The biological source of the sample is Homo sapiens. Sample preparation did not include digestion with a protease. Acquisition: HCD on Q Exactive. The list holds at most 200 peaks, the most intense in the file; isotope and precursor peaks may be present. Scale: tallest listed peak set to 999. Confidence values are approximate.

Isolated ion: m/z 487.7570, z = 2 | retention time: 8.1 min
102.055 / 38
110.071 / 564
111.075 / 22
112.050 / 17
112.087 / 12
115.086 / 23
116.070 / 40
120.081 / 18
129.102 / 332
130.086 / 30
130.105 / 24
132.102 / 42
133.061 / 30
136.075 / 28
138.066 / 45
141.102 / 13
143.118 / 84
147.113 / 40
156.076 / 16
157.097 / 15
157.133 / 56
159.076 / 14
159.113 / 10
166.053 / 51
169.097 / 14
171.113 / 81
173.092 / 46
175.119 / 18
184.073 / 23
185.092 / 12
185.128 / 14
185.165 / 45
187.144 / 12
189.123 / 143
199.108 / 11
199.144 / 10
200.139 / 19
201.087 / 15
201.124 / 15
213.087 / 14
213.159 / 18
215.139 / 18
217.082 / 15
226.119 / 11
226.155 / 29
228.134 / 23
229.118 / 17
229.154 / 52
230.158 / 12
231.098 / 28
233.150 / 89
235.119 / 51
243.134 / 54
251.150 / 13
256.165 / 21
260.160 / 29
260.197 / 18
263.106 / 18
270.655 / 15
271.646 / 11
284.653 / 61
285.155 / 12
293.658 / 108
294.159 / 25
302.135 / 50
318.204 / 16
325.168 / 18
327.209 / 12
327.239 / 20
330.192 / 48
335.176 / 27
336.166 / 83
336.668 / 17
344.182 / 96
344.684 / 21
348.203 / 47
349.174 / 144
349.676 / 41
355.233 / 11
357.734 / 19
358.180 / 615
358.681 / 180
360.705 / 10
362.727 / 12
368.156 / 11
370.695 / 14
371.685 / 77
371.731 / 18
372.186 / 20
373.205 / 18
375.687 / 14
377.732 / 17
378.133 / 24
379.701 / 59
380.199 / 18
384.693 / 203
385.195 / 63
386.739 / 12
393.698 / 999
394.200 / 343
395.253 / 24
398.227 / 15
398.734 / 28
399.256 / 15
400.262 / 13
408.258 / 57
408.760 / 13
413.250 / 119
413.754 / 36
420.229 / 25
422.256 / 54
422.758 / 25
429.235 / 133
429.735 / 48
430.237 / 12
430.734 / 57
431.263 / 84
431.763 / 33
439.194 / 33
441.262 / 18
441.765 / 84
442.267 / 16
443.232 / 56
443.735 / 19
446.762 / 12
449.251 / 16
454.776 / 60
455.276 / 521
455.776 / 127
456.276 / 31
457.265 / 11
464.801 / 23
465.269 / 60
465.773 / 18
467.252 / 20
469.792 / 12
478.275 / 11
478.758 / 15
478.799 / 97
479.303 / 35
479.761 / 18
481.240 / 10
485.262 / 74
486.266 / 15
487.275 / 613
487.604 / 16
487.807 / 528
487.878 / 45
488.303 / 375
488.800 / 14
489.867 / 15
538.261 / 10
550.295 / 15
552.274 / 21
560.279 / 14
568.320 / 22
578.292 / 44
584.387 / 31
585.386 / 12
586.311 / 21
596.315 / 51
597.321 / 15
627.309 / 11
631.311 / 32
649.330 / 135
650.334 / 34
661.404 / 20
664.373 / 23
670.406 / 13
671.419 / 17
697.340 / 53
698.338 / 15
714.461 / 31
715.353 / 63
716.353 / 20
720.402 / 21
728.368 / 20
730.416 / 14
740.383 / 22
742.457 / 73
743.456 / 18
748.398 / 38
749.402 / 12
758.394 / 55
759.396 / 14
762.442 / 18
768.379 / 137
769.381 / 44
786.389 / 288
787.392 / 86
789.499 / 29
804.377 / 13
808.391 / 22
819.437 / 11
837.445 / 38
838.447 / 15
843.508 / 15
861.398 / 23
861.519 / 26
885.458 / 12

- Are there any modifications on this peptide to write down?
  No, none to report.

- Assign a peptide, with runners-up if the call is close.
  HPIHTEAVA (99%)

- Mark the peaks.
  y2 at 189.123 | y3 at 260.160 | y6 at 627.309 | y8 at 837.445 | b2 at 235.119 | b3 at 348.203 | b4 at 485.262 | b4^2 at 243.134 | b5 at 586.311 | b5^2 at 293.658 | b6 at 715.353 | b6^2 at 358.180 | b7 at 786.389 | b7^2 at 393.698 | b8 at 885.458 | b8^2 at 443.232 | y2-H2O at 171.113 | y8-H2O at 819.437 | b3-H2O at 330.192 | b4-H2O at 467.252 | b5-H2O^2 at 284.653 | b6-H2O at 697.340 | b6-H2O^2 at 349.174 | b7-H2O at 768.379 | b7-H2O^2 at 384.693 | a4 at 457.265 | a7 at 758.394 | int(EA-CO) at 173.092 | int(EA) at 201.087 | int(TE-H2O) at 213.087 | int(TE) at 231.098 | int(IH) at 251.150 | int(TEA) at 302.135 | int(HTE) at 368.156 | int(HTEA) at 439.194 | int(PIHT) at 449.251 | int(IHTE) at 481.240 | int(PIHTE) at 578.292 | int(PIHTEA) at 649.330 | imm(E) at 102.055 | imm(H) at 110.071 | imm(H) isotope at 111.075 | b5-H2O^2 isotope at 285.155 | b5^2 isotope at 294.159 | b6-H2O^2 isotope at 349.676 | b6^2 isotope at 358.681 | b7-H2O^2 isotope at 385.195 | b7^2 isotope at 394.200 | b8^2 isotope at 443.735 | b4 isotope at 486.266 | int(PIHTEA) isotope at 650.334 | b6-H2O isotope at 698.338 | b6 isotope at 716.353 | a7 isotope at 759.396 | b7-H2O isotope at 769.381 | b7 isotope at 787.392 | y8 isotope at 838.447

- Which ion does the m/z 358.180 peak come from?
  m/z 358.180: b6^2, the first 6 residues (HPIHTE), charge 2+.

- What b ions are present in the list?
  b2, b3, b4, b5, b6, b7 and b8.